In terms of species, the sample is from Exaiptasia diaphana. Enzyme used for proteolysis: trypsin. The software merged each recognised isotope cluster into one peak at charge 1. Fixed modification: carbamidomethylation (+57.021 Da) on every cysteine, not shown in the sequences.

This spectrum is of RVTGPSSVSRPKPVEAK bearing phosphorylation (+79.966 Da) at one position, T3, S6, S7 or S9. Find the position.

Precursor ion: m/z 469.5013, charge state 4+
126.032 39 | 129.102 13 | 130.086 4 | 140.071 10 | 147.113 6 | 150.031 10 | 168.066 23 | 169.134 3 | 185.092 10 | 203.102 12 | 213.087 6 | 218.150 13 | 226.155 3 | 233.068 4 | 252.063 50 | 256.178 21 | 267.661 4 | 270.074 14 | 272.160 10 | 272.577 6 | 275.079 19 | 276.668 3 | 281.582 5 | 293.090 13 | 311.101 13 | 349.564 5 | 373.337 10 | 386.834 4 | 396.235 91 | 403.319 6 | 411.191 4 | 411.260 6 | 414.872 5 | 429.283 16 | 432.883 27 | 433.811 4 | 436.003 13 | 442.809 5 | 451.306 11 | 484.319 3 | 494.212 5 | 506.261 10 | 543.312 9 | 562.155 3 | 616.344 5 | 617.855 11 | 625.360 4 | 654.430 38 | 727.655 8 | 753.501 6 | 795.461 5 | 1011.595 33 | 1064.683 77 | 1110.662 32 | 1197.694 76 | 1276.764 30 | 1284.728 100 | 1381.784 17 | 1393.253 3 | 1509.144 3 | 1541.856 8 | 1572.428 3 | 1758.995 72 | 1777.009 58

The ion evidence from b4 at 494.212, y12 at 1284.728 and y13 at 1381.784 matches a modified T3 and not a modification on S6. Checked against y11 at 1197.694, y12 at 1284.728 and y13 at 1381.784: T3 fits, no fit for S7. The modification must be on T3, not on S9, to fit y9 at 1011.595, y11 at 1197.694 and y12 at 1284.728. The modified residue is T3: RVT[Phospho]GPSSVSRPKPVEAK.

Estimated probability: 0.98
Fragment ions: 129.102 y1-H2O; 130.086 y1-NH3; 147.113 y1; 218.150 y2; 256.178 b2; 272.160 y5^2; 396.235 b4-H3PO4; 494.212 b4; 543.312 y5; 617.855 b12-H3PO4^2; 1011.595 y9; 1110.662 y10; 1197.694 y11; 1284.728 y12; 1381.784 y13